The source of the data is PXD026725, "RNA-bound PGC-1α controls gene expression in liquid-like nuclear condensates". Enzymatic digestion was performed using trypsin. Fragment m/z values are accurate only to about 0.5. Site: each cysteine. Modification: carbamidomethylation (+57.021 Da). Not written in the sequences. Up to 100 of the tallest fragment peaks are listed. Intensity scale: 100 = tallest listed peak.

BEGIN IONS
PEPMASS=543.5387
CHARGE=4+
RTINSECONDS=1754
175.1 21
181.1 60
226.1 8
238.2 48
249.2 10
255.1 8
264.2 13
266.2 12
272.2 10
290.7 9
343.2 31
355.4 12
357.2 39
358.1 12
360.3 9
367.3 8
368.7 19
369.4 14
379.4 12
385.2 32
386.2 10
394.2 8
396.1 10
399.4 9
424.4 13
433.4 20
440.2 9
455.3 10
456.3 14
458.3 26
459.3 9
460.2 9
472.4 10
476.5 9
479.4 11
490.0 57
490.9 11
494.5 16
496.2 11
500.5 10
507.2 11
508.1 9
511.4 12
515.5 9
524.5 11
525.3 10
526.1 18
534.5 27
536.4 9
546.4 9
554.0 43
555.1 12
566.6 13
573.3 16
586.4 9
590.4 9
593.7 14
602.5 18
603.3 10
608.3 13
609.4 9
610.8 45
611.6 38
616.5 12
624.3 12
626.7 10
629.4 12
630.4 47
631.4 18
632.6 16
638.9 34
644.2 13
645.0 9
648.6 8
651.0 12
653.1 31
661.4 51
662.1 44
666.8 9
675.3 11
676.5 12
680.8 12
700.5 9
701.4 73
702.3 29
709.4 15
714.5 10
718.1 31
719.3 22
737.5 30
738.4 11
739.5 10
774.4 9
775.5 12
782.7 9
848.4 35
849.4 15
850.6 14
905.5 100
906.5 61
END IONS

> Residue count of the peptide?
Number of residues: 17.

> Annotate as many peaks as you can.
175.1 y1, 573.3 y4, 490.0 y7^2, 554.0 y8^2, 610.8 y9^2, 661.4 y10^2, 718.1 y11^2, 782.7 y12^2, 507.2 b4, 608.3 b5, 737.5 b6, 476.5 b8^2, 738.4 b6 13C

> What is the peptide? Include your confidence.
LQHQTELTNQLEYNKRR (99%)

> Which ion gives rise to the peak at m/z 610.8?
m/z 610.8, ion y9^2, the last 9 residues (NQLEYNKRR), charge 2+.

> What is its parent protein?
Serine/threonine-protein kinase TAO1 (Taok1, Q5F2E8), residues 680 to 696.